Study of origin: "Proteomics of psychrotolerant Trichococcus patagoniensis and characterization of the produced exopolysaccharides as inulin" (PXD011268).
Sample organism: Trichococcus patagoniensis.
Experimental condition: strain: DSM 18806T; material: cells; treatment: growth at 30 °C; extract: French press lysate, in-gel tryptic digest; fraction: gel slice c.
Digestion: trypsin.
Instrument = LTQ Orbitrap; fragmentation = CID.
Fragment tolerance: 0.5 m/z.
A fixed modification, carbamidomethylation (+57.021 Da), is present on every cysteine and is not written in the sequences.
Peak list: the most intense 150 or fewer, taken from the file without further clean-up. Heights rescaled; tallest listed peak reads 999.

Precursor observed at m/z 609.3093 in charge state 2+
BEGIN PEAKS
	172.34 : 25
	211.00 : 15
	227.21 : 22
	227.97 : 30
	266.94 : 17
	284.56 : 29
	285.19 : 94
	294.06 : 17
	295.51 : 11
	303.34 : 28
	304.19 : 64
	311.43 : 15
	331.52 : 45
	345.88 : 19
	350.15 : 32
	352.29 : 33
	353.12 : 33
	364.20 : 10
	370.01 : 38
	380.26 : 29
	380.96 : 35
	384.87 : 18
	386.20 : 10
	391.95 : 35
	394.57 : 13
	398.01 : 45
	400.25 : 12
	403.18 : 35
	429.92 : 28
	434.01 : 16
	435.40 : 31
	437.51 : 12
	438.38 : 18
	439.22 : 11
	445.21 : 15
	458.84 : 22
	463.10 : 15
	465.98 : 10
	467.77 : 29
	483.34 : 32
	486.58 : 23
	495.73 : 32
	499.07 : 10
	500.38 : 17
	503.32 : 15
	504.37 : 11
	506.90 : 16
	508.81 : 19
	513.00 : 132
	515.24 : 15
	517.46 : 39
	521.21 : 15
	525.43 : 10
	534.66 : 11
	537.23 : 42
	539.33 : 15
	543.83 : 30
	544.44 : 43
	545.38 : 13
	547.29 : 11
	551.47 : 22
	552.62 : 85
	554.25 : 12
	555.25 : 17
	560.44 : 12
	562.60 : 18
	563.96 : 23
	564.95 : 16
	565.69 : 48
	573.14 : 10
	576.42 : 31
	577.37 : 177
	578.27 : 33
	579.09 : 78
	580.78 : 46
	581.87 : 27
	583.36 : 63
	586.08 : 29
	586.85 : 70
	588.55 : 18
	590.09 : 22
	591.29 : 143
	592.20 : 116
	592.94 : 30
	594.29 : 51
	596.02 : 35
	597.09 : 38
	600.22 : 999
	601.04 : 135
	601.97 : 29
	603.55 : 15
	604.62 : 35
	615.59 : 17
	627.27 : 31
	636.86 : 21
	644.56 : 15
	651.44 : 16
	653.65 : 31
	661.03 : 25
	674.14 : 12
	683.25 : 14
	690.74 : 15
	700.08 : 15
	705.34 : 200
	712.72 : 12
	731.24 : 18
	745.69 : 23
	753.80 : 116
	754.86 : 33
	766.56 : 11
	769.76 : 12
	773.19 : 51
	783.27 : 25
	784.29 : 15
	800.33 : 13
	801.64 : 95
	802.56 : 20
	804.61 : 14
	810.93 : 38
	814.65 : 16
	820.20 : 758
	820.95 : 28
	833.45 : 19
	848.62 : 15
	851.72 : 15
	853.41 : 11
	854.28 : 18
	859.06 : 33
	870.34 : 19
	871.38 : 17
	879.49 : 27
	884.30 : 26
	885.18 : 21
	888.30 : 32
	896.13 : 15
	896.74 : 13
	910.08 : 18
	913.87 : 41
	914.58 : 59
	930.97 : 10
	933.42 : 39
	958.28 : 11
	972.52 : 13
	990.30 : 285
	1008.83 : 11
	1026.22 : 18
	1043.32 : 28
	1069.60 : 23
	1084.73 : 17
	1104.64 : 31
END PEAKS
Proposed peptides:
- INGIDTSNVER, 0.99
PTMs: none; Formula: C49H84N16O20; Monoisotopic mass: 1216.6048 Da; Matched intensity: 42%; Bonds covered: 8 of 10; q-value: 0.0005; Source protein: Ribokinase (rbsK, A0A2T5INJ7); Residues: 76-86; Taxon: Trichococcus patagoniensis
Peak assignments:
| m/z | ion |
|---|---|
| 227.97 | b2+ |
| 285.19 | b3+ |
| 304.19 | y2+ |
| 380.26 | b4-H2O+ |
| 398.01 | b4+ |
| 403.18 | y3+ |
| 513.00 | b5+ |
| 552.62 | y10++ |
| 600.22 | prec-H2O++ |
| 705.34 | y6+ |
| 820.20 | y7+ |
| 933.42 | y8+ |
| 990.30 | y9+ |
| 1043.32 | b10+ |